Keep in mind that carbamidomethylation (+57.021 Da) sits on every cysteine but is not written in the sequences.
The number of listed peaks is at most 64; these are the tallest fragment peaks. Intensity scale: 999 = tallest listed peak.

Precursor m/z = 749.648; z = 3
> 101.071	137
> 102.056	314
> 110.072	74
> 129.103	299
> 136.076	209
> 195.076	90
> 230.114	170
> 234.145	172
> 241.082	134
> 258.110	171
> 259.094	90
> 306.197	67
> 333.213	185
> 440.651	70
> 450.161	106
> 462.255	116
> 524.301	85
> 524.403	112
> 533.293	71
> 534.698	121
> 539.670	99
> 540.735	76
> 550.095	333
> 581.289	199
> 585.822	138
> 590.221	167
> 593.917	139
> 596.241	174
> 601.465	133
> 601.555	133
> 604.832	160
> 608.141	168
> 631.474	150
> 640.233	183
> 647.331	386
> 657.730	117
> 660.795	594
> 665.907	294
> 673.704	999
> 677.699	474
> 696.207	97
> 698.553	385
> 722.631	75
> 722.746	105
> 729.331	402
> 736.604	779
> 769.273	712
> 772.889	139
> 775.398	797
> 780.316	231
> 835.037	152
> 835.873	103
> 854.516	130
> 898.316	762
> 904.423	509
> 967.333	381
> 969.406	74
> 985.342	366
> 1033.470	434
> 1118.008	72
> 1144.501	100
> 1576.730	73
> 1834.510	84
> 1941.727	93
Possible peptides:
1) DGSHGDAEESTQEEGANAEVSK - 0.99
Theoretical neutral mass: 2245.9207 Da
Matched intensity: 43%
Backbone bonds with an ion: 12 of 21
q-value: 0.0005
Taxon: Trypanosoma brucei
Measured neutral mass: 2245.922 Da
Order taken from the database: D1-A7, T11-Q12, G15-A16, S21-K22
Fragment assignments: y2 = 234.15, y3 = 333.21, y4 = 462.26, y5 = 533.29, y6 = 647.33, y8 = 775.40, y9 = 904.42, y10 = 1033.47, b7 = 640.23, b8 = 769.27, b9 = 898.32, b10 = 985.34, y1-H2O = 129.10, y11-NH3 = 1144.50, b9-H2O^2 = 440.65, b10-H2O = 967.33, b11-H2O^2 = 534.70, internal EGA = 258.11, Imm-Q = 101.07, Imm-E = 102.06, Imm-H = 110.07

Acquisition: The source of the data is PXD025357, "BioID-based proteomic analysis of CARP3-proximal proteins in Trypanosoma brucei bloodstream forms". Species: Trypanosoma brucei. Enzymatic digestion was performed using trypsin. Measurements were performed with Q Exactive as the instrument. Fragments with a clear isotope pattern were recalculated as singly charged ions.